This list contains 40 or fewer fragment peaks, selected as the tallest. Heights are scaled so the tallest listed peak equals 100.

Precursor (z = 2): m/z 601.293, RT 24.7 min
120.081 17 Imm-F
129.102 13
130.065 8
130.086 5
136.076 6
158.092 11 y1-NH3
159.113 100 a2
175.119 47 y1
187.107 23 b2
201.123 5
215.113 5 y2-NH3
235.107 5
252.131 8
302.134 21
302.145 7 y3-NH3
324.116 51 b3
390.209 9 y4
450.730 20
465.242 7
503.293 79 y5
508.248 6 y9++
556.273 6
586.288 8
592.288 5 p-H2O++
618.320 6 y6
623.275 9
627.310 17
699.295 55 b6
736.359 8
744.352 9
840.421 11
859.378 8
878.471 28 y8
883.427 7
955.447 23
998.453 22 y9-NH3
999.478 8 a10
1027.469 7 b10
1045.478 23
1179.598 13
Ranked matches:
1. SVDFIDIASGR with a sodium ion in place of a proton (+21.982 Da); the site is not settled (confidence 90%)
Neutral mass: 1200.571 Da

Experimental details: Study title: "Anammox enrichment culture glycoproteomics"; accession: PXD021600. Species in the dataset: Candidatus Kuenenia stuttgartensis and Candidatus Brocadia sapporoensis. Recorded for this sample: material: enrichment culture biomass. The digestion used trypsin. Spectra were acquired by HCD fragmentation; the instrument was Q Exactive.